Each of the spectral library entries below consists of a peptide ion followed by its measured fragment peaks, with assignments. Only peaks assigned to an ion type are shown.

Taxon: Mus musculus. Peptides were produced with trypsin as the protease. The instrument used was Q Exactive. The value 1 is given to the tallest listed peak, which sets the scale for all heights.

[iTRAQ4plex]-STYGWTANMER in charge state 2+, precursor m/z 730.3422
Mz: 175.119, intensity: 1.00, annotation: y(1)
Mz: 964.431, intensity: 0.59, annotation: y(8)
Mz: 145.108, intensity: 0.57, annotation: intact tag
Mz: 1228.540, intensity: 0.32, annotation: y(10)
Mz: 232.141, intensity: 0.30, annotation: b(1)
Mz: 721.329, intensity: 0.30, annotation: y(6)
Mz: 1127.491, intensity: 0.29, annotation: y(9)
Mz: 136.076, intensity: 0.26, annotation: immonium Y
Mz: 553.273, intensity: 0.21, annotation: b(4)
Mz: 620.284, intensity: 0.18, annotation: y(5)
Mz: 287.134, intensity: 0.18, annotation: y(2)-NH3
Mz: 333.189, intensity: 0.16, annotation: b(2)
Mz: 468.257, intensity: 0.16, annotation: a(3)
Mz: 158.093, intensity: 0.16, annotation: y(1)-NH3
Mz: 907.409, intensity: 0.16, annotation: y(7)
Mz: 532.218, intensity: 0.14, annotation: y(4)-NH3
Mz: 204.146, intensity: 0.13, annotation: a(1)
Mz: 315.178, intensity: 0.13, annotation: b(2)-H2O
Mz: 159.091, intensity: 0.12, annotation: immonium W
Mz: 418.175, intensity: 0.11, annotation: y(3)-NH3
Mz: 496.252, intensity: 0.10, annotation: b(3)
Mz: 305.193, intensity: 0.08, annotation: a(2)
Mz: 304.161, intensity: 0.08, annotation: y(2)
Mz: 102.055, intensity: 0.08, annotation: immonium E
Mz: 711.361, intensity: 0.07, annotation: a(5)
Mz: 478.244, intensity: 0.07, annotation: b(3)-H2O
Mz: 549.244, intensity: 0.07, annotation: y(4)
Mz: 739.353, intensity: 0.06, annotation: b(5)
Posterior probability: 99%

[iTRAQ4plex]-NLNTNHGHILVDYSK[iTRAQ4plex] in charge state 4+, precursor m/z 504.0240
Mz: 291.215, intensity: 1.00, annotation: y(1)
Mz: 516.758, intensity: 0.79, annotation: b(8)++
Mz: 378.247, intensity: 0.66, annotation: y(2)
Mz: 541.311, intensity: 0.42, annotation: y(3)
Mz: 136.076, intensity: 0.38, annotation: immonium Y
Mz: 110.071, intensity: 0.38, annotation: immonium H
Mz: 145.109, intensity: 0.34, annotation: intact tag
Mz: 656.338, intensity: 0.30, annotation: y(4)
Mz: 895.451, intensity: 0.27, annotation: b(7)
Mz: 701.368, intensity: 0.19, annotation: b(5)
Mz: 448.229, intensity: 0.16, annotation: b(7)++
Mz: 573.300, intensity: 0.15, annotation: b(9)++
Mz: 755.407, intensity: 0.11, annotation: y(5)
Mz: 838.430, intensity: 0.11, annotation: b(6)
Mz: 508.246, intensity: 0.10, annotation: b(8)-NH3++
Mz: 167.093, intensity: 0.10, annotation: internal HG-CO
Mz: 251.102, intensity: 0.10, annotation: internal YS
Mz: 419.718, intensity: 0.09, annotation: b(6)++
Mz: 259.152, intensity: 0.08, annotation: b(1)
Mz: 486.278, intensity: 0.07, annotation: b(3)
Mz: 195.087, intensity: 0.06, annotation: internal HG
Mz: 810.435, intensity: 0.05, annotation: a(6)
Mz: 737.393, intensity: 0.05, annotation: y(5)-H2O
Mz: 185.165, intensity: 0.05, annotation: internal LV-CO
Mz: 878.423, intensity: 0.05, annotation: b(7)-NH3
Mz: 587.328, intensity: 0.04, annotation: b(4)
Mz: 629.842, intensity: 0.04, annotation: b(10)++
Mz: 360.236, intensity: 0.04, annotation: y(2)-H2O
Mz: 372.236, intensity: 0.04, annotation: b(2)
Mz: 523.302, intensity: 0.03, annotation: y(3)-H2O
Mz: 638.330, intensity: 0.03, annotation: y(4)-H2O
Mz: 213.160, intensity: 0.03, annotation: internal LV
Mz: 308.172, intensity: 0.03, annotation: internal GHI
Posterior probability: 99%

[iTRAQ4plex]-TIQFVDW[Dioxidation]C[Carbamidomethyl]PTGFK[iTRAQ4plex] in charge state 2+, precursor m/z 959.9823
Mz: 693.405, intensity: 1.00, annotation: y(5)
Mz: 487.300, intensity: 0.92, annotation: b(3)
Mz: 291.215, intensity: 0.87, annotation: y(1)
Mz: 246.156, intensity: 0.77, annotation: b(1)
Mz: 495.304, intensity: 0.55, annotation: y(3)
Mz: 853.435, intensity: 0.47, annotation: y(6)
Mz: 218.162, intensity: 0.46, annotation: a(1)
Mz: 145.108, intensity: 0.45, annotation: intact tag
Mz: 359.241, intensity: 0.42, annotation: b(2)
Mz: 438.283, intensity: 0.35, annotation: y(2)
Mz: 634.368, intensity: 0.35, annotation: b(4)
Mz: 459.305, intensity: 0.26, annotation: a(3)
Mz: 596.352, intensity: 0.23, annotation: y(4)
Mz: 848.466, intensity: 0.20, annotation: b(6)
Mz: 120.081, intensity: 0.14, annotation: immonium F
Mz: 331.246, intensity: 0.11, annotation: a(2)
Mz: 733.438, intensity: 0.10, annotation: b(5)
Mz: 675.394, intensity: 0.08, annotation: y(5)-H2O
Mz: 836.408, intensity: 0.07, annotation: y(6)-NH3
Mz: 375.201, intensity: 0.07, annotation: internal QFV
Mz: 1053.492, intensity: 0.07, annotation: y(7)-H2O
Mz: 242.150, intensity: 0.06, annotation: internal IQ
Mz: 379.106, intensity: 0.06, annotation: internal W[Dioxidation]C[Carbamidomethyl]
Mz: 1186.530, intensity: 0.06, annotation: y(8)
Mz: 578.342, intensity: 0.06, annotation: y(4)-H2O
Mz: 256.129, intensity: 0.06, annotation: internal PTG
Mz: 341.230, intensity: 0.06, annotation: b(2)-H2O
Mz: 133.043, intensity: 0.05, annotation: immonium C(cam)
Mz: 276.133, intensity: 0.05, annotation: internal QF
Mz: 835.425, intensity: 0.05, annotation: y(6)-H2O
Mz: 238.118, intensity: 0.05, annotation: internal PTG-H2O
Mz: 334.103, intensity: 0.05, annotation: internal DW[Dioxidation]
Mz: 469.289, intensity: 0.05, annotation: b(3)-H2O
Mz: 199.107, intensity: 0.04, annotation: internal PT
Mz: 181.097, intensity: 0.04, annotation: internal PT-H2O
Mz: 171.113, intensity: 0.04, annotation: internal PT-CO
Mz: 359.138, intensity: 0.04, annotation: internal C[Carbamidomethyl]PT
Mz: 215.102, intensity: 0.04, annotation: internal VD
Mz: 248.139, intensity: 0.04, annotation: internal QF-CO
Mz: 362.171, intensity: 0.04, annotation: internal FVD
Mz: 416.161, intensity: 0.03, annotation: internal C[Carbamidomethyl]PTG
Posterior probability: 90%

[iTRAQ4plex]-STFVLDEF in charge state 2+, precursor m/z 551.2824
Mz: 480.257, intensity: 1.00, annotation: b(3)
Mz: 579.326, intensity: 0.79, annotation: b(4)
Mz: 120.081, intensity: 0.73, annotation: immonium F
Mz: 166.086, intensity: 0.58, annotation: y(1)
Mz: 452.262, intensity: 0.31, annotation: a(3)
Mz: 277.118, intensity: 0.31, annotation: y(2)-H2O
Mz: 807.437, intensity: 0.27, annotation: b(6)
Mz: 245.077, intensity: 0.21, annotation: internal DE
Mz: 231.113, intensity: 0.19, annotation: internal TF-H2O
Mz: 217.082, intensity: 0.18, annotation: internal DE-CO
Mz: 102.055, intensity: 0.18, annotation: immonium E
Mz: 333.189, intensity: 0.16, annotation: b(2)
Mz: 692.411, intensity: 0.14, annotation: b(5)
Mz: 145.109, intensity: 0.13, annotation: intact tag
Mz: 229.118, intensity: 0.13, annotation: internal LD
Mz: 232.141, intensity: 0.11, annotation: b(1)
Mz: 462.246, intensity: 0.11, annotation: b(3)-H2O
Mz: 315.179, intensity: 0.05, annotation: b(2)-H2O
Mz: 201.123, intensity: 0.04, annotation: internal LD-CO
Mz: 249.123, intensity: 0.03, annotation: internal TF
Mz: 305.193, intensity: 0.02, annotation: a(2)
Mz: 204.147, intensity: 0.02, annotation: a(1)
Mz: 227.066, intensity: 0.02, annotation: internal DE-H2O
Mz: 561.315, intensity: 0.02, annotation: b(4)-H2O
Mz: 936.481, intensity: 0.02, annotation: b(7)
Mz: 328.187, intensity: 0.02, annotation: internal VLD
Mz: 392.144, intensity: 0.02, annotation: y(3)-H2O
Posterior probability: 99%